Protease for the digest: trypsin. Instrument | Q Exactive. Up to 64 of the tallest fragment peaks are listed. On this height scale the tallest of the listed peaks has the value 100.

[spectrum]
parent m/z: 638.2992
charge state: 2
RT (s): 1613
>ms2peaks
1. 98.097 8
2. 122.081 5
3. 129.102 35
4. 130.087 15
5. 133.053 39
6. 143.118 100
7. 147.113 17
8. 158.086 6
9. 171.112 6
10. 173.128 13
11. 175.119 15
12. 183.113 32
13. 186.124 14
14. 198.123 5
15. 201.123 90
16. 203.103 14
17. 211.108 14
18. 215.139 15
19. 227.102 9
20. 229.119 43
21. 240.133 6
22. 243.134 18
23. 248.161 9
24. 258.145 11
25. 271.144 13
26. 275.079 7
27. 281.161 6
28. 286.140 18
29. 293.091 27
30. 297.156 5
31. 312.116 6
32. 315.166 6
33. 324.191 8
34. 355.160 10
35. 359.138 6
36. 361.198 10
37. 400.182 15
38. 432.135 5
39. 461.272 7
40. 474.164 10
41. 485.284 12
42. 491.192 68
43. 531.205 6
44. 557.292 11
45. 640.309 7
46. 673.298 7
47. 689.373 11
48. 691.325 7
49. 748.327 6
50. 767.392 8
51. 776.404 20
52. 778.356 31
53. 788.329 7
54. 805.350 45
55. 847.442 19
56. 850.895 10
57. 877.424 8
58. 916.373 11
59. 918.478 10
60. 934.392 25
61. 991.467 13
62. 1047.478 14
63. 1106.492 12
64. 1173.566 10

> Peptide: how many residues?
Peptide length = 11 residues.

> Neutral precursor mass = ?
1274.584 Da; that is (m/z − 1.00728) times 2.

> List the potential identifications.
EVLEGKEPTC[+57.0215]N
Certainty: 99%
Other contenders: none close

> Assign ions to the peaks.
201.12 [a2+] | 491.19 [y4+] | 805.35 [y7+] | 229.12 [b2+] | 293.09 [y2+] | 934.39 [y8+] | 211.11 [b2-H2O+] | 1047.48 [y9+] | 474.16 [y4-NH3+] | 324.19 [b3-H2O+] | 767.39 [b7-H2O+] | 275.08 [y2-H2O+] | 788.33 [y7-NH3+] | 748.33 [y6+] | 315.17 [int EGK] | 359.14 [int PTC[+57.0215]] | 297.16 [int EGK-H2O]

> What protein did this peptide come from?
aspartate-semialdehyde dehydrogenase (LOC112282327, A0A7I3ZHY3, Physcomitrium patens), residues 256 to 266.